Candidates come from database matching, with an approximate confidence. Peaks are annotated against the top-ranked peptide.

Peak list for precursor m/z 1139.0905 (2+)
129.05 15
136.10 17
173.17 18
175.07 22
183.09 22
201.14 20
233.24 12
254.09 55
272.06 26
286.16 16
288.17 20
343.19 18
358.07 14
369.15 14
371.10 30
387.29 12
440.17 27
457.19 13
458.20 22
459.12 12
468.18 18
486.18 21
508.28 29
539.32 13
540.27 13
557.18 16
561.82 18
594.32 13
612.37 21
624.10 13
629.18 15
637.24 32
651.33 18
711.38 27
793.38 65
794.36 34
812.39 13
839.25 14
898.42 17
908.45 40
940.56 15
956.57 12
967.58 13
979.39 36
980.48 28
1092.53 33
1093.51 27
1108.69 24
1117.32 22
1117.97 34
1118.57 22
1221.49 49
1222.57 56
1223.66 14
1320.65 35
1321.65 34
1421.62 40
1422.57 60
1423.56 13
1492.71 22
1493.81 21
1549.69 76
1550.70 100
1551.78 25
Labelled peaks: {"y15": 1549.69, "y7": 793.38, "b3-H2O": 254.09, "y11": 1221.49, "y8": 908.45, "y13": 1421.62, "y9": 979.39, "y12": 1320.65, "y12 isotope": 1321.65, "y7 isotope": 794.36, "y10": 1092.53, "y5": 637.24, "b4": 371.10, "y4": 508.28, "y9 isotope": 980.48, "y10 isotope": 1093.51, "y13^2 or b7-NH3": 711.38, "b3": 272.06, "y1": 175.07, "a5": 458.20, "b2-H2O": 183.09, "y14": 1492.71, "y14 isotope": 1493.81, "b5": 486.18, "y2": 288.17, "b2": 201.14, "b5-H2O": 468.18, "a2": 173.17, "a4": 343.19, "Imm-Y": 136.10, "b6": 557.18, "b9-NH3": 839.25, "b6-H2O": 539.32}
Best candidate: VTAVDAK(+43.01)GATVELADGVEGYLR (0.90)
Mods: carbamylation on K7
Mass error: +0.7 ppm
Intensity explained: 59%
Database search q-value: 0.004
Precursor neutral mass: 2276.166 Da

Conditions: The proteins had been digested by trypsin. The spectra come from Orbitrap Fusion, and fragmentation was by HCD. MS2 resolution: low (0.5 m/z tolerance).